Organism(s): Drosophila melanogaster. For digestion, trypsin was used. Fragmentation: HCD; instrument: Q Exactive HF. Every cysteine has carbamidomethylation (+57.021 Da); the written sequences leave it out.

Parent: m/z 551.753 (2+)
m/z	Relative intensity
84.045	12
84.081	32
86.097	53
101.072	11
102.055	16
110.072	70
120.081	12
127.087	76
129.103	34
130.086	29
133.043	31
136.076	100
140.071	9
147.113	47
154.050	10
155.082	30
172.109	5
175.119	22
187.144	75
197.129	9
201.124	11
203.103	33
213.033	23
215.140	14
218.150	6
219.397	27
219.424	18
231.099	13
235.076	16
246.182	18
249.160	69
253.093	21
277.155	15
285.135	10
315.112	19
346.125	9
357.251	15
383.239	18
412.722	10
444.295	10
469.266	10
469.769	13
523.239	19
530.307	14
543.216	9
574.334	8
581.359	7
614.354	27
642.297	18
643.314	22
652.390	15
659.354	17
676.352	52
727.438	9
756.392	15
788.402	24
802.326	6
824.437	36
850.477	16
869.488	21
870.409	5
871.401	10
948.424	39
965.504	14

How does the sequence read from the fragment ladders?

From precursor m/z 551.753 and charge 2+, the neutral mass comes to 1101.491 Da.

Reading from the C-terminal end, the y series starts at water plus a proton (19.018):
y1 147.113: +128.095 = K
y2 246.182: +99.069 = V
y3 383.239: +137.057 = H
y4 530.307: +147.068 = F
y5 659.354: +129.047 = E
y6 788.402: +129.048 = E
y7 948.424: +160.022 = C(+57.02)
Beyond the last y ion, up to the whole peptide (MH+): 154.07 = a gap that fits G + P (order open)

b ions read from the N-terminal end; the starting point is a proton (1.007):
b2 155.082: +154.075 = a gap that fits G + P (order open)
b3 315.112: +160.030 = C(+57.02)

So far the sequence reads <gap 154.075>CEEFHVK, with masses in place of the unread parts.

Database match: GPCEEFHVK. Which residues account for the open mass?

GP weighs 154.074, for the gap of 154.075.
The whole peptide comes to 1101.491 Da, against 1101.491 measured.

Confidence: 99%
Peak identities: immonium E-H2O (84.05) | immonium K-NH3 (84.08) | immonium E (102.06) | immonium H (110.07) | immonium F (120.08) | a2 (127.09) | y1-H2O (129.10) | y1-NH3 (130.09) | immonium C(cam) (133.04) | y1 (147.11) | b2 (155.08) | y2 (246.18) | b3 (315.11) | y3 (383.24) | y8++ (523.24) | y4 (530.31) | EEFH internal (543.22) | y5 (659.35) | y6 (788.40) | y7 (948.42)